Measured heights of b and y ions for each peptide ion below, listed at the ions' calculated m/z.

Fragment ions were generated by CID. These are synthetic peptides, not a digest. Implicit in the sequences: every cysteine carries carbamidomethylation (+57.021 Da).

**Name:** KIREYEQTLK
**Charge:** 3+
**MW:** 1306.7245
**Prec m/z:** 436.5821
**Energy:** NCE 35
m/z,intensidad,asignación
147.1128,143,y1
489.3031,71,y4
524.7747,143,b8^2
533.7800,285,y8^2
581.3168,428,b9^2
590.3220,999,y9^2
END

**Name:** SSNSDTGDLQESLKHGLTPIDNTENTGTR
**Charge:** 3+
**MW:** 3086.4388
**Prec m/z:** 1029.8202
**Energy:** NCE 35
m/z,intensidad,asignación
333.1881,10,y3
376.1463,20,b4
434.2358,10,y4
491.1732,60,b5
548.2787,90,y5
592.2209,50,b6
609.2914,170,y11^2
649.2424,20,b7
659.8153,60,y12^2
677.3213,80,y6
716.3574,20,y13^2
731.8364,20,b14^2
744.8681,30,y14^2
764.2693,100,b8
778.3690,90,y7
800.3659,50,b15^2
813.3975,280,y15^2
828.8766,60,b16^2
877.3534,270,b9
885.4186,230,b17^2
892.4119,699,y8
933.9871,260,y17^2
935.9425,519,b18^2
977.5031,370,y18^2
984.4689,40,b19^2
1005.4120,70,b10
1007.4388,260,y9
1042.0244,80,y19^2
1098.5244,639,b21^2
1106.0536,40,y20^2
1120.5229,40,y10
1134.4546,70,b11
1155.5459,60,b22^2
1162.5957,599,y21^2
1206.0697,20,b23^2
1217.5757,999,y11
1220.1091,240,y22^2
1221.4866,60,b12
1248.6199,440,y23^2
1270.5909,50,b24^2
1299.1437,679,y24^2
1318.6233,370,y12
1327.6124,20,b25^2
1334.5707,40,b13
1356.6572,250,y25^2
1378.1362,20,b26^2
1400.1732,220,y26^2
1431.7074,50,y13
1457.1947,70,y27^2
1462.6656,30,b14
1488.7289,180,y14
1625.7878,60,y15
1769.8301,20,b17
1870.8777,20,b18
END

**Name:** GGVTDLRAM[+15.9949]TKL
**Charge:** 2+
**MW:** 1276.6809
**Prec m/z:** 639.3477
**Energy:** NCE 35
m/z,intensidad,asignación
214.1186,146,b3
260.1969,229,y2
315.1663,208,b4
350.1928,42,b7^2
361.2445,187,y3
368.2127,42,y6^2
424.7548,354,y7^2
430.1932,333,b5
459.2291,42,b9^2
482.2682,104,y8^2
508.2799,208,y4
509.7529,166,b10^2
532.7921,937,y9^2
543.2773,229,b6
573.8004,833,b11^2
579.3171,208,y5
582.3263,250,y10^2
610.8370,853,y11^2
699.3784,500,b7
735.4182,333,y6
770.4155,333,b8
848.5023,749,y7
917.4509,999,b9
963.5292,312,y8
1018.4986,895,b10
1064.5769,270,y9
1146.5936,42,b11
END